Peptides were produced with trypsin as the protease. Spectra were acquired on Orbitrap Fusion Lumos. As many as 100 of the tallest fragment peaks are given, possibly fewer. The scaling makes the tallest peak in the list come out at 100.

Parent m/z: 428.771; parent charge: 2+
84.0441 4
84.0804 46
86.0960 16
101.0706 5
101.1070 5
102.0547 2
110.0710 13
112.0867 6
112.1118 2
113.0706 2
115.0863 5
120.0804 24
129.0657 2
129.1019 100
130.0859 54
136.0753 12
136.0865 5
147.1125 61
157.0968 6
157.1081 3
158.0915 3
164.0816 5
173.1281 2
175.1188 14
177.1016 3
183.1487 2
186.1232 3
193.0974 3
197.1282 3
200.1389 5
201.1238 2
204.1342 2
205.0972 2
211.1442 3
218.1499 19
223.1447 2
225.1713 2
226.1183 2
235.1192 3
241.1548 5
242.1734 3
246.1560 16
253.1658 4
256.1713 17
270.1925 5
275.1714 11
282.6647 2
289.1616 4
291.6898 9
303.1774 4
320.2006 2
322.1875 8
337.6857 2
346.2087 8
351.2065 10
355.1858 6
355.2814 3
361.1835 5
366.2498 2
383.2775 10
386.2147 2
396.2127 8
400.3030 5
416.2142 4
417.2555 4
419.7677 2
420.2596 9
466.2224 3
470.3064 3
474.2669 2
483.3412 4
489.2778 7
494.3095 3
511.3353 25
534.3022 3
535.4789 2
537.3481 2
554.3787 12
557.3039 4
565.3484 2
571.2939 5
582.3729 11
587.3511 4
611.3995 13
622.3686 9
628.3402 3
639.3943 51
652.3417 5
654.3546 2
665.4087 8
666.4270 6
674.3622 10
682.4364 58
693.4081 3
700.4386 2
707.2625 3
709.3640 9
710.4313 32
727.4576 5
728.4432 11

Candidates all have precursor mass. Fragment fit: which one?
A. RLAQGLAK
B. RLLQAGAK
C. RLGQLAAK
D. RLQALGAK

The peptide is RLLQAGAK (B).

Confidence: 99%
Peak annotations: 147.11 = y1, 218.15 = y2, 275.17 = y3, 346.21 = y4, 474.27 = y5, 587.35 = y6, 700.44 = y7, 270.19 = b2, 383.28 = b3, 511.34 = b4, 256.17 = b4++, 582.37 = b5, 291.69 = b5++, 639.39 = b6, 320.20 = b6++, 710.43 = b7, 129.10 = y1-H2O, 130.09 = y1-NH3, 200.14 = y2-H2O, 201.12 = y2-NH3, 253.17 = b2-NH3, 366.25 = b3-NH3, 494.31 = b4-NH3, 565.35 = b5-NH3, 622.37 = b6-NH3, 693.41 = b7-NH3, 355.28 = a3, 483.34 = a4, 554.38 = a5, 611.40 = a6, 682.44 = a7, 419.77 = precursor-H2O++, 420.26 = precursor-NH3++, 84.04 = imm Q-NH3, 84.08 = imm K-NH3, 86.10 = imm L/I, 101.07 = imm Q, 101.11 = imm K, 112.09 = imm R-NH3